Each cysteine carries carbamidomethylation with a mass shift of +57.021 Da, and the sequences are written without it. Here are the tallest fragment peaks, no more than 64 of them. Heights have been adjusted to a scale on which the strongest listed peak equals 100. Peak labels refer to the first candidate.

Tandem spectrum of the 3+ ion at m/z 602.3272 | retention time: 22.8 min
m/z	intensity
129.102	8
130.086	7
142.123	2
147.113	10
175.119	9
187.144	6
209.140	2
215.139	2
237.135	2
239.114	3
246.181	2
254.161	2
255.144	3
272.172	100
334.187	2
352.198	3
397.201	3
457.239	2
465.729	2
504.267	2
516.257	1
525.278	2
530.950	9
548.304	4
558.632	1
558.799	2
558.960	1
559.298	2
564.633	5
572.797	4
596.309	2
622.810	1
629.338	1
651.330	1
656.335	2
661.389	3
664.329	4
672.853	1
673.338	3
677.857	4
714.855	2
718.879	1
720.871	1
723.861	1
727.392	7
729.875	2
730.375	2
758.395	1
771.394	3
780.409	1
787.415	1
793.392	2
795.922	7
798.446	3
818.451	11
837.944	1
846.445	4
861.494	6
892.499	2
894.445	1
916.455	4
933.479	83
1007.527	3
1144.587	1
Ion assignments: 147.113: y(1)+ +K, 246.181: y(2)+ +V, 548.304: y(5)+ +SNT, 661.389: y(6)+ +L, 798.446: y(7)+ +H, 457.239: y(8)++ +D, 677.857: y(12)++, 727.392: y(13)++ +V, 795.922: y(14)++ +H, 530.950: y(14)+++, 846.445: y(15)++ +T, 564.633: y(15)+++, 215.139: b(2)+ +IT, 352.198: b(3)+ +H, 892.499: b(8)+, 1007.527: b(9)+ +D, 504.267: b(9)++, 1144.587: b(10)+ +H, 572.797: b(10)++, 629.338: b(11)++ +L, 672.853: b(12)++ +S, 729.875: b(13)++ +N, 129.102: y(1)-H2O+, 130.086: y(1)-NH3+, 718.879: y(13)-NH3++, 787.415: y(14)-NH3++, 334.187: b(3)-H2O+, 720.871: b(13)-H2O++, 771.394: b(14)-H2O++, 187.144: a(2)+, 730.375: b(13)++ M+1
Rank 1: ITHVLRGDDHLSNTVK
P(correct): 99%
Lower-ranked matches: nothing close
PTMs: none
Elemental formula: C77H129N25O25
Precursor mass error: +0.3 ppm
Bonds covered: 12 of 15
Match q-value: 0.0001
Source protein: Glutamate--tRNA ligase (gltX, H9UAR2)
Position in protein: 212-227
Species: Fervidobacterium pennivorans

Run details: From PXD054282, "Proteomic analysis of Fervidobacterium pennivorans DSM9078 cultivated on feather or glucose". The sample was sourced from Fervidobacterium pennivorans DSM 9078. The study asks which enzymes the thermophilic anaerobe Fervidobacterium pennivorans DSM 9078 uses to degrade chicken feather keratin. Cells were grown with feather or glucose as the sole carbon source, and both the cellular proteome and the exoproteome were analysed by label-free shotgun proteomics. The sample: strain: DSM 9078; genome: CP003260. The peptides come from proteins digested with trypsin. Data acquired on Orbitrap Exploris 480.